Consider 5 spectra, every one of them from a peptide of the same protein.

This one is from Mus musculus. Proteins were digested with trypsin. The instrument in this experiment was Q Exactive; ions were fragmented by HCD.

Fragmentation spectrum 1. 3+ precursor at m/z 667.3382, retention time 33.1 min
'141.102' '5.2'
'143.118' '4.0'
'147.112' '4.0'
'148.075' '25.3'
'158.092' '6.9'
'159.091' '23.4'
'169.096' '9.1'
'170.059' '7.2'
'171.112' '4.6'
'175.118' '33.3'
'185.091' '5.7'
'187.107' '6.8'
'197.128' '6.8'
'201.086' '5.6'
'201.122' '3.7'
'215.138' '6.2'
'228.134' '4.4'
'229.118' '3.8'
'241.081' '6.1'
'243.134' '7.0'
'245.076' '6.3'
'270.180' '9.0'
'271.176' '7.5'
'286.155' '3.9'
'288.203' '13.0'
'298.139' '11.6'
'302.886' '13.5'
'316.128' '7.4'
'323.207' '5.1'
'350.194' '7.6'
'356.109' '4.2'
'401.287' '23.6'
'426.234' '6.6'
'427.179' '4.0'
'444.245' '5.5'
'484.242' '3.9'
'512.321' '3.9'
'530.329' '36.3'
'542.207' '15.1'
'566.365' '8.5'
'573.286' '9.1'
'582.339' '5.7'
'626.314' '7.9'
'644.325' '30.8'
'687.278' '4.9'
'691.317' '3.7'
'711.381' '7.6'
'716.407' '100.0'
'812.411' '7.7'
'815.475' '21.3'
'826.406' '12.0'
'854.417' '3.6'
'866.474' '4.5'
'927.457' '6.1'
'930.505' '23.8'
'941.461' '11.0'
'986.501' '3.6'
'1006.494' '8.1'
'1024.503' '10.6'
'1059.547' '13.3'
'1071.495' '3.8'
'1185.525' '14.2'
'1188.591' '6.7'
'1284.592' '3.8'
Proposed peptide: DSKLEAPAEEDVWEILR (near certain)
Ion assignments:
141.102: int(AP-CO)
158.092: y1-NH3+
159.091: W immonium
169.096: int(AP)
175.118: y1+
201.086: int(EA)
215.138: int(LE-CO)
243.134: int(LE)
245.076: int(ED)
271.176: y2-NH3+
286.155: int(VW)
288.203: y2+
298.139: int(EAP)
316.128: int(WE)
350.194: y5-NH3++
401.287: y3+
426.234: b4-H2O+
427.179: int(PAEE)
444.245: b4+
512.321: y4-H2O+
530.329: y4+
542.207: int(PAEED)
573.286: b5+
626.314: b6-H2O+
644.325: b6+
716.407: y5+
812.411: b8+
815.475: y6+
930.505: y7+
941.461: b9+
1059.547: y8+
1185.525: b11+
1188.591: y9+
1284.592: b12+

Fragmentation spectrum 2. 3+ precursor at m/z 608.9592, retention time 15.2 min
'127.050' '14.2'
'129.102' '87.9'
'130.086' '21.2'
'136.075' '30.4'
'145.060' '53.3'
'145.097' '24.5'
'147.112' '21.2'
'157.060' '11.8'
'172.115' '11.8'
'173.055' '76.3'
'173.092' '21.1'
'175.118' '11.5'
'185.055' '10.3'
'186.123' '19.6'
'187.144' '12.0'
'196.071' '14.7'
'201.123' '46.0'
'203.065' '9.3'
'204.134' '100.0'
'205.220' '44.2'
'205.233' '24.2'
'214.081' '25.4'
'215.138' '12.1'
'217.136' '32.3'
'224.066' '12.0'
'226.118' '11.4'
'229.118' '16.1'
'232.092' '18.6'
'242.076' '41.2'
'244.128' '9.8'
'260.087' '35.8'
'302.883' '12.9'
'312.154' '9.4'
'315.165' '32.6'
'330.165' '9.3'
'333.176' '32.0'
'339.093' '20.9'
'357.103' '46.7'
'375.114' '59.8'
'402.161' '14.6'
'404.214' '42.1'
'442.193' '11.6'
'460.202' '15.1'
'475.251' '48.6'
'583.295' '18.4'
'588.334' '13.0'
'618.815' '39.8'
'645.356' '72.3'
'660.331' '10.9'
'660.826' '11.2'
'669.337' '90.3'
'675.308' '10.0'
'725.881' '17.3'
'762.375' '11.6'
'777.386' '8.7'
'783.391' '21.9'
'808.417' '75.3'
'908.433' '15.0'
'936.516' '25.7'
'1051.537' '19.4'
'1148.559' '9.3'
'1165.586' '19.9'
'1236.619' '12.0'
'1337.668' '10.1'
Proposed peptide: DGSDITANDKYGLAAEGK (near certain)
Ion assignments:
129.102: y1-H2O+
130.086: y1-NH3+
136.075: Y immonium
145.060: a2+
145.097: int(TA-CO)
147.112: y1+
173.055: b2+
173.092: int(TA)
185.055: int(SD-H2O)
186.123: y2-H2O+
187.144: int(IT-CO)
201.123: int(DI-CO)
203.065: int(SD)
204.134: y2+
215.138: int(IT)
229.118: int(DI)
232.092: a3+
242.076: b3-H2O+
244.128: int(DK)
260.087: b3+
312.154: int(DIT-H2O)
315.165: y3-H2O+
330.165: int(DIT)
333.176: y3+
357.103: b4-H2O+
375.114: b4+
402.161: int(TAND)
404.214: y4+
475.251: y5+
583.295: y11++
588.334: y6+
618.815: y12++
645.356: y7+
660.331: y13-H2O++
660.826: y13-NH3++
669.337: y13++
725.881: y14++
783.391: y15++
808.417: y8+
936.516: y9+
1051.537: y10+
1148.559: y11-NH3+
1165.586: y11+
1236.619: y12+
1337.668: y13+

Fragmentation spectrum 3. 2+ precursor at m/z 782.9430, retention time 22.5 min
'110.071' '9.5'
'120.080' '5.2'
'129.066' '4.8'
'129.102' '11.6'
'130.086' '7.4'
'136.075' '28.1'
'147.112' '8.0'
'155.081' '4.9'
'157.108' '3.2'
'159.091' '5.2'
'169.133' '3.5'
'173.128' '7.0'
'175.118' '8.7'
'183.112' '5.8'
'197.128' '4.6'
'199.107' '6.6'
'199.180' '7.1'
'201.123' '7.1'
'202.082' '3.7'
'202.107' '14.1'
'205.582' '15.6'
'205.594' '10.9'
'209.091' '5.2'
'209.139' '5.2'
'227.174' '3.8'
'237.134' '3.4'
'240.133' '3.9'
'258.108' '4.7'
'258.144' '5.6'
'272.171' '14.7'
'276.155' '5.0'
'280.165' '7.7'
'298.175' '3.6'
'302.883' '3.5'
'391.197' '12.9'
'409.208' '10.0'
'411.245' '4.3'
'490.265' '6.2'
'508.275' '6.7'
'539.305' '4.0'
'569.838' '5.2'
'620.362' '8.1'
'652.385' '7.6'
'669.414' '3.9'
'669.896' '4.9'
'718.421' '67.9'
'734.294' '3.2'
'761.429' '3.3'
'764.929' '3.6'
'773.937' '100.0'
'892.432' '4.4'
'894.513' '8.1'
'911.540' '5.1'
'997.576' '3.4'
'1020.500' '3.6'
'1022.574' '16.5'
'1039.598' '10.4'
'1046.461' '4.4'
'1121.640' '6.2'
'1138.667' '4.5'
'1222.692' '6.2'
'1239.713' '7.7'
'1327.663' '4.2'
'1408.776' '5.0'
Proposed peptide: EPVTVQEILQRPR (near certain)
Ion assignments:
157.108: y1-H2O+
169.133: int(PV-CO)
173.128: int(VT-CO)
175.118: y1+
183.112: int(VT-H2O)
197.128: int(PV)
199.107: a2+
199.180: int(IL-CO)
201.123: int(VT)
209.091: b2-H2O+
227.174: int(IL)
258.108: int(QE)
272.171: y2+
298.175: a3+
409.208: b4-H2O+
411.245: y3-NH3+
508.275: b5-H2O+
539.305: y4-NH3+
569.838: y9++
620.362: y10++
652.385: y5-NH3+
669.414: y5+
669.896: y11++
718.421: y12++
773.937: precursor-H2O++
894.513: y7-NH3+
911.540: y7+
1022.574: y8-NH3+
1039.598: y8+
1121.640: y9-NH3+
1138.667: y9+
1222.692: y10-NH3+
1239.713: y10+

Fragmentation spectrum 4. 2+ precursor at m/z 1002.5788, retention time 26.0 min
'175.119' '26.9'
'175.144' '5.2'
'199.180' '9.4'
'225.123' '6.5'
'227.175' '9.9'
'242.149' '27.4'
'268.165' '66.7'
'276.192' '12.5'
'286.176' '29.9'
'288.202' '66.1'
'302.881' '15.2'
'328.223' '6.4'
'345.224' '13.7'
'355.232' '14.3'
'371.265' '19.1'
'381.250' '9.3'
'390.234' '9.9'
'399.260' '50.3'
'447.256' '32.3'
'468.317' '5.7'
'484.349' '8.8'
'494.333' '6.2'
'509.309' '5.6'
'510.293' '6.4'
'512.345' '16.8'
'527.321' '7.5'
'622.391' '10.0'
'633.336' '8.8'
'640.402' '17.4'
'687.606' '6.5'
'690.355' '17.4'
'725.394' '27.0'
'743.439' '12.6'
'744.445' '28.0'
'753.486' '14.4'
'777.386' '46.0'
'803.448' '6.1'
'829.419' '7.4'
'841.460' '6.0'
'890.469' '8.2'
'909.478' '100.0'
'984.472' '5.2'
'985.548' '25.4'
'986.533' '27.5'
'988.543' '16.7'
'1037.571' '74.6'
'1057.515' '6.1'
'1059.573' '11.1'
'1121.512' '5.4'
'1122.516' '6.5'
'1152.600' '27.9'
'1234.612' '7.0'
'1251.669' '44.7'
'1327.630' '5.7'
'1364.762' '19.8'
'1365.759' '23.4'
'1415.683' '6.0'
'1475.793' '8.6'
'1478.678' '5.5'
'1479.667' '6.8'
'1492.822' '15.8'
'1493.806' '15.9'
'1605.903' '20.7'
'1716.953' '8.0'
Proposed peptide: ATLILQIVDKPSPPQDIR (near certain)
Ion assignments:
175.119: y1+
199.180: int(LI-CO)
227.175: int(LI)
242.149: int(LQ)
268.165: b3-H2O+
286.176: b3+
288.202: y2+
328.223: int(TLI)
355.232: int(ILQ)
371.265: a4+
381.250: b4-H2O+
399.260: b4+
468.317: int(LILQ)
484.349: a5+
494.333: b5-H2O+
512.345: b5+
622.391: b6-H2O+
640.402: b6+
725.394: y6+
753.486: b7+
803.448: y14++
909.478: y8+
1037.571: y9+
1152.600: y10+
1251.669: y11+
1364.762: y12+
1365.759: y12+ isotope
1475.793: y13-NH3+
1492.822: y13+
1605.903: y14+
1716.953: b16+

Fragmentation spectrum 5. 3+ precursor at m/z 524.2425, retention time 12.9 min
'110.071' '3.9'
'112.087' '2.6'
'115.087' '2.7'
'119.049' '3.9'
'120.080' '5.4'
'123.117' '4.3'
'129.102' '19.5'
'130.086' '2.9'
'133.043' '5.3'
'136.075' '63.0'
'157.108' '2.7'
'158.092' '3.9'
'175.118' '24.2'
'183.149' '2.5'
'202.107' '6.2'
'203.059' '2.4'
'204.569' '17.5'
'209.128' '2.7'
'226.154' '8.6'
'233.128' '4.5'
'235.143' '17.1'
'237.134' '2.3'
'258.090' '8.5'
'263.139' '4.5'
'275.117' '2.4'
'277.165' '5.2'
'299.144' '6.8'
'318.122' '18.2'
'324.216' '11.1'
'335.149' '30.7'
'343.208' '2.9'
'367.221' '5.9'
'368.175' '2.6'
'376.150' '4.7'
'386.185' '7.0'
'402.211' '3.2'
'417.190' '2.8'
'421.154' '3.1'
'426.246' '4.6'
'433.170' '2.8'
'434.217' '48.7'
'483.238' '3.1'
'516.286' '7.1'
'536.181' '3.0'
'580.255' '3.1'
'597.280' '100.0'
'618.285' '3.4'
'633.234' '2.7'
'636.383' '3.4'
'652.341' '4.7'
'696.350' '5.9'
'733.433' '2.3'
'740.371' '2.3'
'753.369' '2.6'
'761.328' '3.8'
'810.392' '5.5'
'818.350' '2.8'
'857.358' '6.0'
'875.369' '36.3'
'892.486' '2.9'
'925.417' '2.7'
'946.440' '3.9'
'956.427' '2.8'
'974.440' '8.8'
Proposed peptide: KPC[+57.0215]PYDGGVYVC[+57.0215]R (near certain)
Ion assignments:
112.087: R-NH3 immonium
133.043: C(cam) immonium
136.075: Y immonium
157.108: y1-H2O+
158.092: y1-NH3+
175.118: y1+
209.128: b2-NH3+
226.154: b2+
235.143: int(VY-CO)
258.090: int(PC[+57.0215])
263.139: int(VY)
299.144: y4++
318.122: y2-NH3+
335.149: y2+
368.175: b3-H2O+
376.150: int(PYD)
386.185: b3+
417.190: y3-NH3+
421.154: int(C[+57.0215]PY)
433.170: int(PYDG)
434.217: y3+
483.238: b4+
536.181: int(C[+57.0215]PYD)
580.255: y4-NH3+
597.280: y4+
633.234: int(PC[+57.0215]PYD)
696.350: y5+
753.369: y6+
761.328: b6+
810.392: y7+
818.350: b7+
857.358: b8-H2O+
875.369: b8+
925.417: y8+
946.440: a9+
956.427: b9-H2O+
974.440: b9+

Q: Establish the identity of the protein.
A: Myosin-binding protein C, cardiac-type (Mybpc3, O70468).

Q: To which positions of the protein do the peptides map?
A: DGSDITANDKYGLAAEGK (45-62), DSKLEAPAEEDVWEILR (306-322), EPVTVQEILQRPR (956-968), ATLILQIVDKPSPPQDIR (1052-1069), KPCPYDGGVYVCR (1238-1250).

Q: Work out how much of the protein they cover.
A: A total of 79 of 1270 residues (6%).